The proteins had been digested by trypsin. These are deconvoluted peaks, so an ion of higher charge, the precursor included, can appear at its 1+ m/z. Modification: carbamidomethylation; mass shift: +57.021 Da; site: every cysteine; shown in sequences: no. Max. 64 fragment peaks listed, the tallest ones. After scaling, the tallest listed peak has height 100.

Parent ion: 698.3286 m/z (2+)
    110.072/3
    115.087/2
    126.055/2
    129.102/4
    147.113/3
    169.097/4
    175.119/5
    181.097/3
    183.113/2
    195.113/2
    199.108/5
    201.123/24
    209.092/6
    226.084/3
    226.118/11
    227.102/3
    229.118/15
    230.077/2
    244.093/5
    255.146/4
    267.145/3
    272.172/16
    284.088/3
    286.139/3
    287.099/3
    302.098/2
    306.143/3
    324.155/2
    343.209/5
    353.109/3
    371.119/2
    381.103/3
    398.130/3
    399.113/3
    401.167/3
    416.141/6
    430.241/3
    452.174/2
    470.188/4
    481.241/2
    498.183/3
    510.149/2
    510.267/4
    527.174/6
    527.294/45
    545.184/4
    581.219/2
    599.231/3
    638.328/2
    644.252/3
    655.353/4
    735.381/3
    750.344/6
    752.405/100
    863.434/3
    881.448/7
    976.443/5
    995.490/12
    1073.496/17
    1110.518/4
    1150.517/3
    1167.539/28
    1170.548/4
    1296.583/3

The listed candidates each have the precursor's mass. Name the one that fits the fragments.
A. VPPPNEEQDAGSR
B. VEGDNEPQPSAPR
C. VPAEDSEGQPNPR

(B)
Matching b and y ions: 2 for A, 16 for B and 3 for C.

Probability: 99%
What each peak is: 175.119 is y1+; 272.172 is y2+; 343.209 is y3+; 430.241 is y4+; 527.294 is y5+; 655.353 is y6+; 752.405 is y7+; 881.448 is y8+; 995.490 is y9+; 1110.518 is y10+; 1167.539 is y11+; 1296.583 is y12+; 229.118 is b2+; 286.139 is b3+; 401.167 is b4+; 644.252 is b6+; 255.146 is y2-NH3+; 510.267 is y5-NH3+; 638.328 is y6-NH3+; 735.381 is y7-NH3+; 863.434 is y8-H2O+; 1150.517 is y11-NH3+; 498.183 is b5-NH3+; 201.123 is a2+; 169.097 is internal AP; 199.108 is internal EP-CO; 209.092 is internal EP-H2O; 226.084 is internal NE-H2O; 226.118 is internal PQ; 227.102 is internal EP; 230.077 is internal DN; 244.093 is internal NE; 284.088 is internal EGD-H2O; 287.099 is internal GDN; 302.098 is internal EGD; 416.141 is internal EGDN; 481.241 is internal PQPSA